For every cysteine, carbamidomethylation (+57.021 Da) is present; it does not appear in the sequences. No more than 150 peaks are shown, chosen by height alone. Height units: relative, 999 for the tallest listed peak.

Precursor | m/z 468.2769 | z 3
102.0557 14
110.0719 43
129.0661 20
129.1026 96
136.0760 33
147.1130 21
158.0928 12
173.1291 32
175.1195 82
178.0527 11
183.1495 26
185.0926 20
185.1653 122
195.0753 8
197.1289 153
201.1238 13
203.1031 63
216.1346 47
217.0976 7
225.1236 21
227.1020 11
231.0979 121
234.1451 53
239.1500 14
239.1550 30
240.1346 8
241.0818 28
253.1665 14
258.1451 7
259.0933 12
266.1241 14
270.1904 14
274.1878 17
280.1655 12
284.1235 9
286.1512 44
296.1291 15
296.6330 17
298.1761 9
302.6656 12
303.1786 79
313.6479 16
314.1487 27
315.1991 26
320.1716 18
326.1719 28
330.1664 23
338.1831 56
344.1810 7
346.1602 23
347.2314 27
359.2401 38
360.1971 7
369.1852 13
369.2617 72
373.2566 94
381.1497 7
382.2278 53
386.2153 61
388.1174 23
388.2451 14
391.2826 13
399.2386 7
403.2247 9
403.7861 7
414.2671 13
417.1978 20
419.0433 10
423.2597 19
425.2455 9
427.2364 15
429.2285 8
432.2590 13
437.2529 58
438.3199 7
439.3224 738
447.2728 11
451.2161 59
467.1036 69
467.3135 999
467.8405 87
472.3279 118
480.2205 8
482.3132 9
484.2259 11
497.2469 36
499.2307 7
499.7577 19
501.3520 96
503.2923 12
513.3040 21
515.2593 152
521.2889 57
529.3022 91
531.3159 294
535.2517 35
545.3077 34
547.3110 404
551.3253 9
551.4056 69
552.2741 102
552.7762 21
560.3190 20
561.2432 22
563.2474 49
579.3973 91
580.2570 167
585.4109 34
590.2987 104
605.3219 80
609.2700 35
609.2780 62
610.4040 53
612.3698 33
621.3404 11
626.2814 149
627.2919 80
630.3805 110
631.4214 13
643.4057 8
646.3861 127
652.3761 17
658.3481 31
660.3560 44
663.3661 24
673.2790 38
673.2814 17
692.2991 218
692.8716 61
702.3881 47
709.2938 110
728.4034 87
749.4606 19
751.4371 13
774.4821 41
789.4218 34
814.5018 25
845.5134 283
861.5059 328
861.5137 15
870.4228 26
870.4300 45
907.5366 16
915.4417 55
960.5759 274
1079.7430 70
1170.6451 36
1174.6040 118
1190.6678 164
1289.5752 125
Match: VITEVSKVP(ox)SLSK (low)
Observed mass: 1401.809 Da
What each peak is: 147.1130: y1, 234.1451: y2, 347.2314: y3, 547.3110: y5, 646.3861: y6, 774.4821: y7, 861.5059: y8, 960.5759: y9, 545.3077: y10++, 1190.6678: y11, 652.3761: y12++, 129.1026: y1-H2O, 216.1346: y2-H2O, 529.3022: y5-H2O, 425.2455: b4-H2O, 185.1653: a2, 326.1719: int. ITE-H2O, 330.1664: int. TEV, 344.1810: int. ITE, 417.1978: int. TEVS, 102.0557: imm(E)

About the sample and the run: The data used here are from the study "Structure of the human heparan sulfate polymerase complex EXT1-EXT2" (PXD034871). Sample origin: Homo sapiens. Purified EXT1-EXT2 complex separated by SDS-PAGE, in-gel trypsin digestion; nanoLC (Reprosil C18, 50 min gradient) coupled to Q Exactive Plus, data-dependent top-10 HCD, positive mode. Sample details: strain: FreeStyle 293-F; material: purified recombinant protein complex (EXT1-EXT2); genotype: co-expression of N-terminally truncated EXT1 and EXT2 (His-tagged, secreted); extract: in-gel trypsin digest. Digestion: trypsin.